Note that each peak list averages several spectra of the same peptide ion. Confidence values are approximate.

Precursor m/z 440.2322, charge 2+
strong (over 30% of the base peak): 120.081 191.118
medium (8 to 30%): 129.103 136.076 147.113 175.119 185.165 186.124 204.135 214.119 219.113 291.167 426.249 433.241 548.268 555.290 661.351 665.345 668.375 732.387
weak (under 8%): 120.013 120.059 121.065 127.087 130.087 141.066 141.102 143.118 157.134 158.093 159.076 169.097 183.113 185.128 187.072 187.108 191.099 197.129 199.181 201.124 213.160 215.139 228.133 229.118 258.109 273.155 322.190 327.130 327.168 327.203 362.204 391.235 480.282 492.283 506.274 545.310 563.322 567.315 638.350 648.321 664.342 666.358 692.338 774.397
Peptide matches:
#1 FALDAASGK (0.99)
Modifications: none | Elemental formula: C39H62N10O13 | Calculated mass: 878.4498 Da | Explained intensity: 63% | Order not shown by the fragments: none
Explained peaks:
147.113  y1
204.135  y2
291.167  y3
362.204  y4
433.241  y5
548.268  y6
661.351  y7
732.387  y8
219.113  b2
129.103  y1-H2O
130.087  y1-NH3
186.124  y2-H2O
187.108  y2-NH3
273.155  y3-H2O
191.118  a2
141.066  AS-H2O internal
157.134  AL-CO internal
159.076  AS internal
185.128  AL internal
187.072  DA internal
201.124  LD-CO internal
229.118  LD internal
258.109  DAA internal
120.081  F immonium

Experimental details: Material from Escherichia coli was analysed. Fragmentation = HCD.